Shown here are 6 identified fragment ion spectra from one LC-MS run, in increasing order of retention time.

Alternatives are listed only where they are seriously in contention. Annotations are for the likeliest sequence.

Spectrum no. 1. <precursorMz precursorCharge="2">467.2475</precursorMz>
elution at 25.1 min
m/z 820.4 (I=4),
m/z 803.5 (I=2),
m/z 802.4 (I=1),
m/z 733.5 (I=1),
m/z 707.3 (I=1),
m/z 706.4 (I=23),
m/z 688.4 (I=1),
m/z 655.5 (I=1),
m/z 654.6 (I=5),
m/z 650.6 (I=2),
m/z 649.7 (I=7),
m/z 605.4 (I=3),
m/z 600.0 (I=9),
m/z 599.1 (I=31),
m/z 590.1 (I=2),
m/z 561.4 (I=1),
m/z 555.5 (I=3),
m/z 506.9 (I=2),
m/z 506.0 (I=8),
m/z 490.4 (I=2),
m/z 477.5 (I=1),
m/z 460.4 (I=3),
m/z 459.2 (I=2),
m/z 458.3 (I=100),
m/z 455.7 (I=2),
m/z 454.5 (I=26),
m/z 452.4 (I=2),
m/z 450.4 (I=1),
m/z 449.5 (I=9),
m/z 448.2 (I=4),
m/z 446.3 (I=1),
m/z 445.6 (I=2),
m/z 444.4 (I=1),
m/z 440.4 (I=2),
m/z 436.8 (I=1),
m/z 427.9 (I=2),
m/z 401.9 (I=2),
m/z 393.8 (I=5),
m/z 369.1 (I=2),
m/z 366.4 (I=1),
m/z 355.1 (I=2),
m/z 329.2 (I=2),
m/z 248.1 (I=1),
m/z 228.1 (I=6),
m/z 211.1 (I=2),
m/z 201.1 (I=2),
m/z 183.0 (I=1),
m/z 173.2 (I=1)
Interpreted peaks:
y5	605.4
y6	706.4
y7	820.4
b2	228.1
prec-H2O++	458.3
y6 iso1	707.3
Suggested sequence: LNTDELTK
Posterior probability: 0.98
Mods: none | Precursor error: -1.1 ppm | Share of listed intensity explained: 46% | Bond coverage: 3 of 7 | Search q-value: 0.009

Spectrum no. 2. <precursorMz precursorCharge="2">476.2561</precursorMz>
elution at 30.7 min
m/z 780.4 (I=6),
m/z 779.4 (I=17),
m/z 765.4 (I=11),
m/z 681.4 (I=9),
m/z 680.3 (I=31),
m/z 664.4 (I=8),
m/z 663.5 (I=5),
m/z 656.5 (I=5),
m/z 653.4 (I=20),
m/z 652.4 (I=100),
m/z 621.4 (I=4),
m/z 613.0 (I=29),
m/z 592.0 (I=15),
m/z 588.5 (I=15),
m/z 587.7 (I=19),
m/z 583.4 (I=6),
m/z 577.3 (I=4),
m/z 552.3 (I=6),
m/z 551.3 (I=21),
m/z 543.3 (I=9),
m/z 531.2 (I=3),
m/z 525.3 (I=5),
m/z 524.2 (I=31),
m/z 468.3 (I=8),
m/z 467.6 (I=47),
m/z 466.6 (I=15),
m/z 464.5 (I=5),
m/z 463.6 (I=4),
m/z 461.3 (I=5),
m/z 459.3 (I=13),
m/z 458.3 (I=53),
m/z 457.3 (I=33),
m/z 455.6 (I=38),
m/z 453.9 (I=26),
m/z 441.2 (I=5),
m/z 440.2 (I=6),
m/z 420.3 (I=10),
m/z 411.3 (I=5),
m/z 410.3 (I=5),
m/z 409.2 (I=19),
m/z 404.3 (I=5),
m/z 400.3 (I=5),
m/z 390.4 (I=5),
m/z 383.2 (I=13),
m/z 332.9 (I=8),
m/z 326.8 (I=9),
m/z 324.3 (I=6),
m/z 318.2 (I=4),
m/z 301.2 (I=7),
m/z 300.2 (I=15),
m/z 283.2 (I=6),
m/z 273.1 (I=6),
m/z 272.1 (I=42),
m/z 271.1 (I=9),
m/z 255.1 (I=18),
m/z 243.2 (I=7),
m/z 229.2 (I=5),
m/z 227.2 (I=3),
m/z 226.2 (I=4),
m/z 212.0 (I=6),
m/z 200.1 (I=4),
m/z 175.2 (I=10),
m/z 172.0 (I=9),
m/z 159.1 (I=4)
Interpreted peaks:
y1	175.2
y3	409.2
y4	524.2
y5	652.4
y5++	326.8
y6	765.4
y6++	383.2
b2	300.2
b4	543.3
b3-NH3	411.3
a2	272.1
a3	400.3
prec-H2O++	467.6
y5 iso1	653.4
Suggested sequence: WIKDFSR
Posterior probability: 0.95
Mods: none | Precursor error: +0.3 ppm | Share of listed intensity explained: 38% | Bond coverage: 5 of 6 | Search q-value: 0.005

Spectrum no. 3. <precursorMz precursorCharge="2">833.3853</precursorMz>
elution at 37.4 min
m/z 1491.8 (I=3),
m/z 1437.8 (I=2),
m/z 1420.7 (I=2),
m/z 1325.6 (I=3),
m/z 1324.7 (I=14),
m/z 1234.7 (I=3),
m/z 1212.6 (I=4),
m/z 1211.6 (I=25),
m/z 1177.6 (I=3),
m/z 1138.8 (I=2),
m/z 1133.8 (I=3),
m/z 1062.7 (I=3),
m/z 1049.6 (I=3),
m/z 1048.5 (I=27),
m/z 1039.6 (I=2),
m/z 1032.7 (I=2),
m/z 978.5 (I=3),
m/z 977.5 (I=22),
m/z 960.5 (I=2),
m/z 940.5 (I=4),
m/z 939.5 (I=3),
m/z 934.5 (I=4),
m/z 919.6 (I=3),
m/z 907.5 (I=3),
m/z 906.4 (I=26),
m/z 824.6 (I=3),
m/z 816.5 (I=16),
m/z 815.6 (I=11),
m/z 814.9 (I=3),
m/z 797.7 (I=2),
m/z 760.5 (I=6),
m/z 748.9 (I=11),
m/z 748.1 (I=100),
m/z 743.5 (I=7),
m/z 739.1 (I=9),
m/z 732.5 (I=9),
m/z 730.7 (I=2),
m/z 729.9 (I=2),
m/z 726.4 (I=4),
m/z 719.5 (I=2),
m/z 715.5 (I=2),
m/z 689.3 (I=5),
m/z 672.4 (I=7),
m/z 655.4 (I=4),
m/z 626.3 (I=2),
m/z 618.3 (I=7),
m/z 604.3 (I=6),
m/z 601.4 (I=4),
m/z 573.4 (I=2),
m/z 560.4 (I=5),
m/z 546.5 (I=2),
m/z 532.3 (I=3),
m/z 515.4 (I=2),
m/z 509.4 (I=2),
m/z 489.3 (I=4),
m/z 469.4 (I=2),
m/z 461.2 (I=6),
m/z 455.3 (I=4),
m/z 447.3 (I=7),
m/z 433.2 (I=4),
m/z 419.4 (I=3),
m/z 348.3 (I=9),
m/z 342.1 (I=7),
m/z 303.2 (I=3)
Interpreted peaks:
y4	489.3
y5	604.3
y6	732.5
y7	906.4
y8	977.5
y9	1048.5
y10	1211.6
y11	1324.7
y12	1437.8
y12++	719.5
b3	342.1
b4	455.3
b5	618.3
b6	689.3
b7	760.5
b8	934.5
b9	1062.7
b10	1177.6
b13	1491.8
y6-NH3	715.5
y8-NH3	960.5
b5-NH3	601.4
b6-NH3	672.4
b7-NH3	743.5
prec-H2O++	824.6
y7 iso1	907.5
y8 iso1	978.5
y9 iso1	1049.6
y10 iso1	1212.6
y11 iso1	1325.6
Suggested sequence: NNILYAAC(+71.04)QDNEAR
Posterior probability: 0.99
Mods: propionamide on C8 | Precursor error: -1.0 ppm | Share of listed intensity explained: 48% | Bond coverage: 10 of 13 | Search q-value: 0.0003

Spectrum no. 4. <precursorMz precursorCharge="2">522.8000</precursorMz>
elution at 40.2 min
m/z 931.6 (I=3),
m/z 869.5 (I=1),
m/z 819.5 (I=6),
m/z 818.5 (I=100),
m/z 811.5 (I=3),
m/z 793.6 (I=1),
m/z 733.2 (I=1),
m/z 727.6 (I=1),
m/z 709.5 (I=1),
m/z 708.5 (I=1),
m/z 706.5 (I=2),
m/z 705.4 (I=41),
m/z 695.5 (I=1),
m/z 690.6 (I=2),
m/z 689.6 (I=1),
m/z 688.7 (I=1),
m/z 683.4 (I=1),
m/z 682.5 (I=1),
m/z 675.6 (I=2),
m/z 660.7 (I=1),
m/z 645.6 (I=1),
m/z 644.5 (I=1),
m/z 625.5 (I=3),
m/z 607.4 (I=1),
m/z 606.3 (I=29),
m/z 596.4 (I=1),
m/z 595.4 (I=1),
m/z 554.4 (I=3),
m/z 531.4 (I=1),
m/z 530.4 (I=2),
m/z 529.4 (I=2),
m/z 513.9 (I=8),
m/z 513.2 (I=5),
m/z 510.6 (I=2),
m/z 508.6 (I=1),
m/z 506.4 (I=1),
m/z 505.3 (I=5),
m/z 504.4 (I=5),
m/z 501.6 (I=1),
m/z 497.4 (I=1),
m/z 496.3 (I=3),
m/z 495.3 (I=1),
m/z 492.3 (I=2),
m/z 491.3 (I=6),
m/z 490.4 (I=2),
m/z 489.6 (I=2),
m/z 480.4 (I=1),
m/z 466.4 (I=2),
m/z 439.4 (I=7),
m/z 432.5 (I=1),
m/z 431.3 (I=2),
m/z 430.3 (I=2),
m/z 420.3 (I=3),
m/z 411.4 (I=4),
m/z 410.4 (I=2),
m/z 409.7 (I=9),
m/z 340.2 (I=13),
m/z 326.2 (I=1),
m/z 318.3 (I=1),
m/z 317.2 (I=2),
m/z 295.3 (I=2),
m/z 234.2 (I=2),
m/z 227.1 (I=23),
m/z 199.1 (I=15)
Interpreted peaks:
y4	420.3
y5	491.3
y6	606.3
y7	705.4
y8	818.5
y8++	409.7
y9	931.6
y9++	466.4
b2	227.1
b3	340.2
b4	439.4
b5	554.4
b6	625.5
b8	811.5
a2	199.1
a4	411.4
prec-H2O++	513.9
y5 iso1	492.3
y7 iso1	706.5
y8 iso1	819.5
Suggested sequence: LLLVDAGESK
Posterior probability: 0.99
Mods: none | Precursor error: -0.8 ppm | Share of listed intensity explained: 78% | Bond coverage: 7 of 9 | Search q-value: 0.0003

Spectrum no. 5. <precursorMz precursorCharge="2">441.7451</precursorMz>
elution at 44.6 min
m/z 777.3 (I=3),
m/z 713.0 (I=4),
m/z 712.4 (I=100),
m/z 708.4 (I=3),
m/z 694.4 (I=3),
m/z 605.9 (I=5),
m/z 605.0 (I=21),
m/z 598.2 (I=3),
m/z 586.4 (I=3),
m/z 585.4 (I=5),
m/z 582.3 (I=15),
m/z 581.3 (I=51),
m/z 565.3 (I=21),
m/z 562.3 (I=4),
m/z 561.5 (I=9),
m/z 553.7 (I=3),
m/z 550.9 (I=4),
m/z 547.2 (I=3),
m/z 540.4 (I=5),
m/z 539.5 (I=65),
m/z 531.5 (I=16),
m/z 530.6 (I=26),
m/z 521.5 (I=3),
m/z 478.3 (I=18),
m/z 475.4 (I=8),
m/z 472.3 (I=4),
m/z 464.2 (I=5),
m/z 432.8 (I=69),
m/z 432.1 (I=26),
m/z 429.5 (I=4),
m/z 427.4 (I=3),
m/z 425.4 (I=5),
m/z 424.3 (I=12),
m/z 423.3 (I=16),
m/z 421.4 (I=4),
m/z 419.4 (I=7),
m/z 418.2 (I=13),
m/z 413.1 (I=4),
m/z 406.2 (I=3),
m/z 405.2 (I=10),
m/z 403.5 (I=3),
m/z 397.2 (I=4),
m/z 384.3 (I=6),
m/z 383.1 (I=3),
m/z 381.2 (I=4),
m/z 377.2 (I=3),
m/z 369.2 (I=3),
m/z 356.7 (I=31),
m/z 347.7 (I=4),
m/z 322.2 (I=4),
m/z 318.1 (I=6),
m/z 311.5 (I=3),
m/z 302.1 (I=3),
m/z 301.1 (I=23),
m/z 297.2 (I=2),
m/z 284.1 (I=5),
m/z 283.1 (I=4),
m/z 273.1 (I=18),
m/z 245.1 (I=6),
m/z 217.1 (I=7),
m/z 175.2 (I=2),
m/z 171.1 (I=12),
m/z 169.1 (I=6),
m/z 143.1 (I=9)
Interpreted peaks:
y1	175.2
y2	322.2
y3	421.4
y4	478.3
y5	565.3
y6	712.4
y6++	356.7
b2	171.1
b4	405.2
b7	708.4
y6-H2O	694.4
a2	143.1
a4	377.2
prec-H2O++	432.8
Suggested sequence: AVFSGVFR
Posterior probability: 0.99
Mods: none | Precursor error: -0.3 ppm | Share of listed intensity explained: 38% | Bond coverage: 6 of 7 | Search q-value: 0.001

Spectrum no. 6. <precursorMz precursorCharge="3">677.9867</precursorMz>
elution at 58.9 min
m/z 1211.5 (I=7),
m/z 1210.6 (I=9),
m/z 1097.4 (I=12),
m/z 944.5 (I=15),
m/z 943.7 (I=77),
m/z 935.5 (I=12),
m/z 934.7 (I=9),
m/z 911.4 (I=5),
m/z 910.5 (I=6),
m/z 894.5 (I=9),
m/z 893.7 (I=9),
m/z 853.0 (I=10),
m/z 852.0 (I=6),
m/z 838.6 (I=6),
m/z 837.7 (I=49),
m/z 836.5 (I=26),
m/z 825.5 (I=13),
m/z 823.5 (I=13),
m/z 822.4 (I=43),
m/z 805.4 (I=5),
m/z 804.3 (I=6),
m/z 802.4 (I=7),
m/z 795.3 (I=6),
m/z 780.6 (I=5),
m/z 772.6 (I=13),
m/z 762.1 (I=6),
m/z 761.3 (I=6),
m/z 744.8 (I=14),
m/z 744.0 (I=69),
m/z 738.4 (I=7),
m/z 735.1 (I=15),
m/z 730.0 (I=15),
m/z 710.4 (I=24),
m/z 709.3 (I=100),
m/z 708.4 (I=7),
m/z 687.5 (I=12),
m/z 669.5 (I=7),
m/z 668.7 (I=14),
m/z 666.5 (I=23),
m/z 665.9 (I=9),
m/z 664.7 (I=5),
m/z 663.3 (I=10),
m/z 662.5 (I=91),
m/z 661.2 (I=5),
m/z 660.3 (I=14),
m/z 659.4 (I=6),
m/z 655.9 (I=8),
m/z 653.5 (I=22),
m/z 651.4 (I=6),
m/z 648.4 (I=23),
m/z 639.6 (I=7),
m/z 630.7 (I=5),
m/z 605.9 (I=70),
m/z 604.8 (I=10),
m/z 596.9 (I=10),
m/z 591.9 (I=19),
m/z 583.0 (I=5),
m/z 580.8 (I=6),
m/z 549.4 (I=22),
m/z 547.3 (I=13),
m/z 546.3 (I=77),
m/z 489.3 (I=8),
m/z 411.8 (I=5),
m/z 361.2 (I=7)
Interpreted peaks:
y3	361.2
y4	489.3
y5	546.3
y6	709.3
y7	822.4
y7++	411.8
y8	935.5
b9	1097.4
b9++	549.4
b10	1210.6
b10++	605.9
b11++	662.5
b12++	744.0
b13++	772.6
b14++	836.5
b15++	893.7
b16++	943.7
y7-H2O	804.3
b10-H2O++	596.9
b11-H2O++	653.5
y5 iso1	547.3
y6 iso1	710.4
y7 iso1	823.5
b10 iso1	1211.5
Suggested sequence: YHNDAFYADILYGQDVK
Posterior probability: 0.99
Mods: none | Precursor error: +0.4 ppm | Share of listed intensity explained: 64% | Bond coverage: 8 of 16 | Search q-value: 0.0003

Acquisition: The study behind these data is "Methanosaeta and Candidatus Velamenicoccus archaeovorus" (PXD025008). Sample conditions: run type: fraction series; organism: Methanosaeta and Candidatus Velamenicoccus archaeovorus (enrichment culture); material: cells; medium: methanogenic medium with limonene as carbon source; extract: 10 000 S pellet (10kS cells); fraction: gel slice 10. For digestion, trypsin was used. Measured on LTQ Orbitrap Velos (CID). Low-resolution MS/MS; allow 0.5 m/z on fragment masses.